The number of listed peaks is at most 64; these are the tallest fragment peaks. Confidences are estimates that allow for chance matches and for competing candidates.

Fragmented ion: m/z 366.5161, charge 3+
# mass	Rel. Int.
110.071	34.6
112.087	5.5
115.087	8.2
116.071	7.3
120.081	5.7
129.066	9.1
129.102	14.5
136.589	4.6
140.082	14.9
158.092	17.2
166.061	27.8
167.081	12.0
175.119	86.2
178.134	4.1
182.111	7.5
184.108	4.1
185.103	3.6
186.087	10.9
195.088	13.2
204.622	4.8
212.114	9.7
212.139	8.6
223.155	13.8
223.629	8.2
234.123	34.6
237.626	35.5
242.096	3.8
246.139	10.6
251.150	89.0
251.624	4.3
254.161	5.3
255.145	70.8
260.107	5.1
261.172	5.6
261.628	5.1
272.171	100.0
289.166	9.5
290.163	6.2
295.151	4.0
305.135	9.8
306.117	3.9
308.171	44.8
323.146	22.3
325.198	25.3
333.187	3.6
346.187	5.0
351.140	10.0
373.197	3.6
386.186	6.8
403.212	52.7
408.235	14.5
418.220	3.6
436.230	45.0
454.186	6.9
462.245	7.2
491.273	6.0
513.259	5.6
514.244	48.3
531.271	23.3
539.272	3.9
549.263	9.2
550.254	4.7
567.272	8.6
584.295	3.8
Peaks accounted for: 175.12 y1 +R, 272.17 y2 +P, 136.59 y2++, 403.21 y3 +M, 531.27 y4 +Q, 251.15 b2 +IH, 308.17 b3 +G, 436.23 b4 +Q, 567.27 b5 +M, 158.09 y1-NH3, 254.16 y2-H2O, 255.15 y2-NH3, 386.19 y3-NH3, 513.26 y4-H2O, 514.24 y4-NH3, 323.15 y5-NH3++, 290.16 b3-H2O, 418.22 b4-H2O, 549.26 b5-H2O, 223.16 a2, 408.24 a4, 539.27 a5, 186.09 int. GQ, 195.09 int. HG, 260.11 int. QM, 454.19 int. HGQM, 110.07 H immonium, 112.09 R-NH3 immonium
Putative peptide: IHGQMQMPR (confidence 0.99)
PTMs: none | Elemental formula: C45H76N16O12S2 | Precursor mass error: -0.5 ppm | Observed mass: 1096.526 Da

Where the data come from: Sample conditions: run type: standard. The method of fragmentation was HCD. Material: synthetic peptides.